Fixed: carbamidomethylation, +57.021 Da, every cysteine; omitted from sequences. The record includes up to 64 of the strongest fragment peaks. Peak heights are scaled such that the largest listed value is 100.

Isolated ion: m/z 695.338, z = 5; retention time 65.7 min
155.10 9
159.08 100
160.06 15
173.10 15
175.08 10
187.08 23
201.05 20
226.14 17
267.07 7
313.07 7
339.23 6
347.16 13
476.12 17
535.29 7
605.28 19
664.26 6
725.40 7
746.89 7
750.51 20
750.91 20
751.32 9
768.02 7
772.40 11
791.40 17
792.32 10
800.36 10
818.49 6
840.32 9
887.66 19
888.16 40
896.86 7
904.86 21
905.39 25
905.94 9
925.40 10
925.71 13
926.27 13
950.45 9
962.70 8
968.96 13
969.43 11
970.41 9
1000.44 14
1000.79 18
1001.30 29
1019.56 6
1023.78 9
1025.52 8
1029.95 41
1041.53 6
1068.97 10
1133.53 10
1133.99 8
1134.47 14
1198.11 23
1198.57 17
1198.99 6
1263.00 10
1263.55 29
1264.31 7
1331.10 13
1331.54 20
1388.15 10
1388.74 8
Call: SVAESPQLHEEESLKEQLREYAQWEEATR
Estimated probability: 99%
Other contenders: n/a
Elemental formula: C149H230N42O54
Calculated mass: 3471.6543 Da
Cleavages seen: 18 of 28
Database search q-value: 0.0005
Neutral mass: 3471.654 Da
Labelled peaks:
155.10 9 unassigned
159.08 100 imm(W)
160.06 15 unassigned
173.10 15 unassigned
175.08 10 y1
187.08 23 b2
201.05 20 unassigned
226.14 17 unassigned
267.07 7 unassigned
313.07 7 unassigned
339.23 6 unassigned
347.16 13 y3
476.12 17 y4
535.29 7 unassigned
605.28 19 y5
664.26 6 unassigned
725.40 7 unassigned
746.89 7 unassigned
750.51 20 unassigned
750.91 20 unassigned
751.32 9 unassigned
768.02 7 unassigned
772.40 11 unassigned
791.40 17 y6
792.32 10 y6 M+1
800.36 10 unassigned
818.49 6 unassigned
840.32 9 y13²⁺
887.66 19 unassigned
888.16 40 y21³⁺
896.86 7 unassigned
904.86 21 unassigned
905.39 25 y14²⁺
905.94 9 unassigned
925.40 10 unassigned
925.71 13 y22³⁺
926.27 13 unassigned
950.45 9 unassigned
962.70 8 unassigned
968.96 13 y15²⁺
969.43 11 unassigned
970.41 9 unassigned
1000.44 14 unassigned
1000.79 18 y24³⁺
1001.30 29 unassigned
1019.56 6 unassigned
1023.78 9 unassigned
1025.52 8 y16²⁺
1029.95 41 y25³⁺
1041.53 6 unassigned
1068.97 10 y17²⁺
1133.53 10 y18²⁺
1133.99 8 unassigned
1134.47 14 unassigned
1198.11 23 y19²⁺
1198.57 17 unassigned
1198.99 6 unassigned
1263.00 10 y20²⁺
1263.55 29 unassigned
1264.31 7 unassigned
1331.10 13 unassigned
1331.54 20 y21²⁺
1388.15 10 y22²⁺
1388.74 8 unassigned

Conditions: The peptides come from proteins digested with trypsin. Peptide fragmentation: HCD. Fragment m/z values are accurate only to about 0.5.